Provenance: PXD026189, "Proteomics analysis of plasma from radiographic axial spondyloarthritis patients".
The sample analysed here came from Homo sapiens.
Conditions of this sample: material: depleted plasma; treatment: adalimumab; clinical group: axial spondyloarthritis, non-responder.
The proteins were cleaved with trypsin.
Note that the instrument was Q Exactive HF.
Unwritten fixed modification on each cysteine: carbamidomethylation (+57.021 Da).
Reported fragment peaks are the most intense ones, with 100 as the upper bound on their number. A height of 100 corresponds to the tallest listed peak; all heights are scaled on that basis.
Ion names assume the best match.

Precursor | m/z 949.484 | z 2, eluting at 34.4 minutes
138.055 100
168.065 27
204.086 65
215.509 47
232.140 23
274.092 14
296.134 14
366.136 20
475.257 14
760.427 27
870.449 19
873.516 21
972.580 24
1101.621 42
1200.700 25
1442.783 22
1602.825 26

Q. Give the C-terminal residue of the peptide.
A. R, that is, arginine.

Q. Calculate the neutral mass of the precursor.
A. Using (m/z − 1.00728) × 2, the mass is 1896.953 Da.

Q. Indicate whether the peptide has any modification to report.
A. No modification to report.

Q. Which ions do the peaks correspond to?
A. 1101.621 = y10; 760.427 = y7; 1602.825 = y14; 1200.700 = y11; 972.580 = y9; 232.140 = y2; 1442.783 = y13; 873.516 = y8; 870.449 = y15^2+; 475.257 = y4; 296.134 = b3

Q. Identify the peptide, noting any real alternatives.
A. GTHCNQVEVIATLKDGR, 0.99

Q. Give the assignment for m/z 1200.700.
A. The peak at m/z 1200.700 is the ion y11, which here means the last 11 residues (VEVIATLKDGR), charge 1+.

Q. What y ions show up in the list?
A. y2, y4, y7, y8, y9, y10, y11, y13, y14 and y15.

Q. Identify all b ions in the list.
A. b3.

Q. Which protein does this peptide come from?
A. Platelet basic protein (PPBP, P02775), residues 86 to 102.